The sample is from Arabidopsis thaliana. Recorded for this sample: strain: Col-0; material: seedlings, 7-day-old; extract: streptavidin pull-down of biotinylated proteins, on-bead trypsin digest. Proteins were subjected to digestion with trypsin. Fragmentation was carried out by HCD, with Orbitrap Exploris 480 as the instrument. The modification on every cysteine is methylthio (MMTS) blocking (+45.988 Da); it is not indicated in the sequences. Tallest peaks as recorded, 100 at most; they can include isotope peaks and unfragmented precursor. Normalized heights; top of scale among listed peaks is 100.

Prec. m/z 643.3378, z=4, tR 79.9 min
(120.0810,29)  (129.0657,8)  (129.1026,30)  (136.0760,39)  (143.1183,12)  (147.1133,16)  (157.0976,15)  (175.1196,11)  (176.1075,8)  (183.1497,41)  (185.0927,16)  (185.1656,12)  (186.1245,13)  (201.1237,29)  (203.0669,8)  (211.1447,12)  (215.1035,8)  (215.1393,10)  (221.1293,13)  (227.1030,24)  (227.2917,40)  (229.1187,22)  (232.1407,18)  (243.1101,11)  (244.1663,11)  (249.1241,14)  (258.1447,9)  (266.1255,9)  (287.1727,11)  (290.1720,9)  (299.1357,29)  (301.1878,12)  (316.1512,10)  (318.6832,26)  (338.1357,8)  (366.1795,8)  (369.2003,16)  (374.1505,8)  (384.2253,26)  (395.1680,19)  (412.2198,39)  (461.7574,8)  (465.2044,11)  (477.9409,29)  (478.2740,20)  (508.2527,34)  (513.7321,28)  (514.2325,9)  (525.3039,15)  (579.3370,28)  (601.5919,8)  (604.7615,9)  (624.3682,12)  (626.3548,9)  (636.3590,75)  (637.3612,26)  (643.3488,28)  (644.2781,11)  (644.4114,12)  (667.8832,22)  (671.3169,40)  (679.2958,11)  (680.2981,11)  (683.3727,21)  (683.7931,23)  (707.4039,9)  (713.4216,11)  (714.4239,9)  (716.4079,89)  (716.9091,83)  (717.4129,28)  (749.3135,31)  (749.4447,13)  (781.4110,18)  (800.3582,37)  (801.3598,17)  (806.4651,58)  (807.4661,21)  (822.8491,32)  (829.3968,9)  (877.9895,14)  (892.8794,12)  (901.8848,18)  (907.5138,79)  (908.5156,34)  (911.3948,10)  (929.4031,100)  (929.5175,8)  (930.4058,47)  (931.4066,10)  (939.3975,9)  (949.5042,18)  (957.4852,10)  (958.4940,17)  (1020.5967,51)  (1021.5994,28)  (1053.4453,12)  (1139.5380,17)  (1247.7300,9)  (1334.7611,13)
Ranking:
1. AGHELYEEPLPSGGIITGIGPIHGR: confident, 99%
Modified residues: none; Molecular formula: C115H180N32O35; Monoisotopic mass: 2569.3289 Da; Intensity explained: 66%; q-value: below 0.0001; Protein match: Methylcrotonoyl-CoA carboxylase beta chain, mitochondrial (MCCB, Q9LDD8); Species: Arabidopsis thaliana; Observed mass: 2569.322 Da; Order taken from the database: A1-G2, G13-I15, P21-I22
Explained peaks:
- 129.0657: b2
- 136.0760: immonium Y
- 157.0976: internal-PS-CO
- 175.1196: y1
- 183.1497: internal-PL-CO
- 185.0927: internal-PS
- 211.1447: internal-PL
- 215.1393: internal-IT
- 227.1030: internal-EP
- 232.1407: y2
- 266.1255: b3
- 290.1720: y5++
- 299.1357: internal-PSGG
- 318.6832: y6++
- 369.2003: y3
- 395.1680: b4
- 412.2198: internal-PSGGI
- 465.2044: b8++
- 477.9409: y15+++
- 478.2740: y15+++ M+1
- 508.2527: b5
- 513.7321: b9++
- 514.2325: b9++ M+1
- 525.3039: internal-PSGGII
- 579.3370: y5
- 624.3682: y13++
- 636.3590: y6
- 637.3612: y6 M+1
- 667.8832: y14++
- 671.3169: b6
- 707.4039: y15-H2O++
- 716.4079: y15++
- 716.9091: y15++ M+1
- 717.4129: y15++ M+2
- 749.4447: y7
- 800.3582: b7
- 801.3598: b7 M+1
- 806.4651: y8
- 807.4661: y8 M+1
- 907.5138: y9
- 908.5156: y9 M+1
- 911.3948: b8-H2O
- 929.4031: b8
- 930.4058: b8 M+1
- 931.4066: b8 M+2
- 1020.5967: y10
- 1021.5994: y10 M+1
- 1139.5380: b10
- 1247.7300: y13
- 1334.7611: y14